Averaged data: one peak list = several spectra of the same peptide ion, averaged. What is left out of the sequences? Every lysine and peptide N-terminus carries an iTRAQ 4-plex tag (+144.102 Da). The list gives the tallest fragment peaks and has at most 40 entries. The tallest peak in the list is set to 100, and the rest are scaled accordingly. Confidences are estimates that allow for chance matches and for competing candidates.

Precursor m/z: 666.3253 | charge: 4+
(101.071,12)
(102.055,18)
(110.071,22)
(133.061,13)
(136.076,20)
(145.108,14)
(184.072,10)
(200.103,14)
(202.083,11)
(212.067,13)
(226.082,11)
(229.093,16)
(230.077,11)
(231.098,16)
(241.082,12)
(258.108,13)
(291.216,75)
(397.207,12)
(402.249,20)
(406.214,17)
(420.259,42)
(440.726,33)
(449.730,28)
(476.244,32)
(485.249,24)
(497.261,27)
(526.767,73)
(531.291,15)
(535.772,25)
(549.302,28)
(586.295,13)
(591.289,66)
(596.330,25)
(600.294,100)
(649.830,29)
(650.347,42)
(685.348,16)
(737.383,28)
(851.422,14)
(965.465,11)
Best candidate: QSHVTNSATEVAAQENNSTEEK (confident, 99%)
Modifications: only the fixed ones
Monoisotopic mass: 2661.2722 Da
Matched intensity: 91%
Bonds covered: 16 of 21
Order not shown by the fragments: Q1-H3, T5-N6, A13-E15
Interpreted peaks: b10²⁺ 600.294, y1 291.216, b9-H2O²⁺ 526.767, b10-H2O²⁺ 591.289, y2 420.259, y4 650.347, b7-H2O²⁺ 440.726, b8-H2O²⁺ 476.244, b11²⁺ 649.830, b7²⁺ 449.730, y5 737.383, y3 549.302, b3 497.261, b4 596.330, b9²⁺ 535.772, b8²⁺ 485.249, imm. H 110.071, y2-H2O 402.249, imm. E 102.055, b6²⁺ 406.214, int NN 229.093, b12²⁺ 685.348, int TE 231.098, y3-H2O 531.291, tag ion 145.108, int AQ 200.103, y6 851.422, int QE 258.108, imm. Q 101.071, b6-H2O²⁺ 397.207, y7 965.465, int NS 202.083, int NS-H2O 184.072

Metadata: The sample was obtained from Plasmodium falciparum. MS2 fragmentation method: HCD.